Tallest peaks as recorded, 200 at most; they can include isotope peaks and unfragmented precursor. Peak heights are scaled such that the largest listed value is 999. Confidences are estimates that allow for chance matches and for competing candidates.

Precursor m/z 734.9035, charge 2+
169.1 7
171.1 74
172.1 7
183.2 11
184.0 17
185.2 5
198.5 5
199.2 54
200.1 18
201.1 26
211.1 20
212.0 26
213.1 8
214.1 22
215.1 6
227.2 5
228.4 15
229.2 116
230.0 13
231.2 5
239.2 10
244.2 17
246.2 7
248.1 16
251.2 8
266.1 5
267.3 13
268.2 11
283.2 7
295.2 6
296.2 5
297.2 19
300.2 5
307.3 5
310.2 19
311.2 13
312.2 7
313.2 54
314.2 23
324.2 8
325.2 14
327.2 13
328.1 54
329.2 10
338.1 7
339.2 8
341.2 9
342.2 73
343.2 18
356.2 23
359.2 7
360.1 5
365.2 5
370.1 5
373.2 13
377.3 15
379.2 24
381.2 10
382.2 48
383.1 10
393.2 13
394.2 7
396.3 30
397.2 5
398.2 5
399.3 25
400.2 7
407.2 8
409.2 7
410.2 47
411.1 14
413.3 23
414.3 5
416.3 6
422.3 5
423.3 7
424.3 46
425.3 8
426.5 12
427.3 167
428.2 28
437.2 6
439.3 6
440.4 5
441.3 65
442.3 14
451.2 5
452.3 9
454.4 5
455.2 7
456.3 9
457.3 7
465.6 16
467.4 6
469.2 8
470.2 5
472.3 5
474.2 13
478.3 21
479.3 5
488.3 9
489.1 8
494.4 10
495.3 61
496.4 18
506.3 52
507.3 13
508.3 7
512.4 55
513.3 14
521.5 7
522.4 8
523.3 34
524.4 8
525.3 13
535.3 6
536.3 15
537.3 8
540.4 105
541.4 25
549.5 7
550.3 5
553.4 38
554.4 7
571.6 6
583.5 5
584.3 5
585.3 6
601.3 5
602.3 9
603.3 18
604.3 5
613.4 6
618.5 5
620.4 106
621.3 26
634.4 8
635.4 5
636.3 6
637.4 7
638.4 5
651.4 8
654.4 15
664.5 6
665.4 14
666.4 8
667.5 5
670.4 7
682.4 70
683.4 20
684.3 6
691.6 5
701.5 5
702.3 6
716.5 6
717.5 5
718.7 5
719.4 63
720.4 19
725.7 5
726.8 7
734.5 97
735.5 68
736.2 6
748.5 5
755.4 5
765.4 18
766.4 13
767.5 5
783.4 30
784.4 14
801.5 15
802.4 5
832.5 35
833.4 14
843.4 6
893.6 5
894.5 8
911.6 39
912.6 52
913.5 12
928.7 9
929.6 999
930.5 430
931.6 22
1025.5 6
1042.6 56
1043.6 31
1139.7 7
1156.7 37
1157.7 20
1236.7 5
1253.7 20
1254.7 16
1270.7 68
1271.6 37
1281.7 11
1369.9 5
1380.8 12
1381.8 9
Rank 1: VVNNIPLVNEETK - 99%
PTMs: none; Molecular formula: C64H109N17O22; Calculated mass: 1467.7933 Da; Precursor error: -0.6 ppm; Intensity explained: 54%; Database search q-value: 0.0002
Ions assigned: 171.1 a2, 199.2 b2, 313.2 b3, 399.3 a4, 410.2 b4-NH3, 411.1 b4-NH3 M+1, 427.3 b4, 428.2 b4 M+1, 506.3 y4, 507.3 y4 M+1, 512.4 a5, 523.3 b5-NH3, 524.4 b5-NH3 M+1, 540.4 b5, 541.4 b5 M+1, 620.4 y5, 621.3 y5 M+1, 719.4 y6, 720.4 y6 M+1, 911.6 y8-H2O, 912.6 y8-NH3, 913.5 y8-NH3 M+1, 929.6 y8, 930.5 y8 M+1, 1042.6 y9, 1043.6 y9 M+1, 1156.7 y10, 1157.7 y10 M+1, 1270.7 y11, 1271.6 y11 M+1

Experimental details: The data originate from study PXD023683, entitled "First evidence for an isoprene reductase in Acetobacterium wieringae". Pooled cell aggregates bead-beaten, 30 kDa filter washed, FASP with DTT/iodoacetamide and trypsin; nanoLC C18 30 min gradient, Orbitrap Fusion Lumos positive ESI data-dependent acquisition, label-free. Sample details: organism: enrichment culture (Acetobacterium wieringae and Comamonas sp.); material: cells; medium: H2/bicarbonate minimal medium; treatment: no isoprene; time: 10 days. Protease for the digest: trypsin. For these measurements the instrument was Orbitrap Fusion Lumos and fragmentation was done by HCD. Fragment tolerance: 0.5 m/z.